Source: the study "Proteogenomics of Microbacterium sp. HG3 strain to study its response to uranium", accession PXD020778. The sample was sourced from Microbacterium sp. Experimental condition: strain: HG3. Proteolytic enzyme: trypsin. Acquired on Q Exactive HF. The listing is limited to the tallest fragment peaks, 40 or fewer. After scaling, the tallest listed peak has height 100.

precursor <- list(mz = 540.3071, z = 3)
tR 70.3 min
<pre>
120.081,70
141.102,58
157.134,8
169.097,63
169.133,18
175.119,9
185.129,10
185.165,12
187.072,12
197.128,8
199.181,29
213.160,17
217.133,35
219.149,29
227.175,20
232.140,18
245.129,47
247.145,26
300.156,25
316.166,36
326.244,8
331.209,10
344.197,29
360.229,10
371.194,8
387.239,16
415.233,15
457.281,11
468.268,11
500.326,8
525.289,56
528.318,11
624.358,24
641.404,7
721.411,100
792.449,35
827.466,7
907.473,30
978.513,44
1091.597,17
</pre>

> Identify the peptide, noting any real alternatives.
#1 APFVLLADAPVGHVGR (confidence 99%)

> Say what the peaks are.
721.411 = y7; 120.081 = F immonium; 169.097 = b2; 141.102 = a2; 525.289 = y5; 245.129 = internal PF; 978.513 = y10; 316.166 = b3; 792.449 = y8; 217.133 = internal PF-CO; 907.473 = y9; 219.149 = internal FV-CO; 344.197 = internal PFV; 199.181 = internal LL-CO; 247.145 = internal FV; 300.156 = internal LAD; 624.358 = y6; 227.175 = internal LL; 169.133 = internal PV-CO; 232.140 = y2; 1091.597 = y11; 213.160 = internal VL; 387.239 = a4; 415.233 = b4; 185.165 = internal VL-CO; 187.072 = internal AD; 457.281 = internal PFVL; 528.318 = b5; 468.268 = y4; 360.229 = internal FVL; 185.129 = internal LA; 331.209 = y3; 175.119 = y1; 326.244 = internal VLL; 157.134 = internal LA-CO; 371.194 = internal LADA; 500.326 = a5; 197.128 = internal PV; 827.466 = b8; 641.404 = b6